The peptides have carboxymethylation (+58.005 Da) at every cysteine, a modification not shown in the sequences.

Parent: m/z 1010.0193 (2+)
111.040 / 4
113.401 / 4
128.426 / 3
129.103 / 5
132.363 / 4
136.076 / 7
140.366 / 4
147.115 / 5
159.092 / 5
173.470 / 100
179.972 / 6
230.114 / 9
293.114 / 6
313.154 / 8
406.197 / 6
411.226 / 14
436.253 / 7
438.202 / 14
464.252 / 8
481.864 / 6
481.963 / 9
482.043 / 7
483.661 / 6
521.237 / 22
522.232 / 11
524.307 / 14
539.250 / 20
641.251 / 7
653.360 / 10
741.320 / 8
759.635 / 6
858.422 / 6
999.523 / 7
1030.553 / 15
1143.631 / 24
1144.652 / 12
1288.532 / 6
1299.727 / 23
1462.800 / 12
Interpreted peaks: 147.12 y1+ +K | 411.23 y3+ +TY | 524.31 y4+ +I | 653.36 y5+ +E | 1030.55 y8+ +TLY | 1143.63 y9+ +I | 1299.73 y11+ +GV | 1462.80 y12+ +Y | 129.10 y1-H2O+ | 438.20 b4-H2O+ | 539.25 b5-H2O+ | 858.42 b8-H2O+ | 406.20 internal LYE | 136.08 immonium Y
Putative peptide: EPTQTYGVITLYEITYK
Confidence: 0.99
Other candidates: none
Monoisotopic mass: 2018.0248 Da; Precursor mass error: -0.4 ppm; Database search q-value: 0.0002; Taxon: Homo sapiens; Neutral mass: 2018.024 Da

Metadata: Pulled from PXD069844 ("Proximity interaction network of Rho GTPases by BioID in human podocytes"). Derived from Homo sapiens. Experimental condition: material: immortalized podocytes, streptavidin pulldown; treatment: BioID bait Rac1; genotype: nucleotide-free mutant. Proteolytic enzyme: trypsin. Data were collected on Orbitrap Fusion.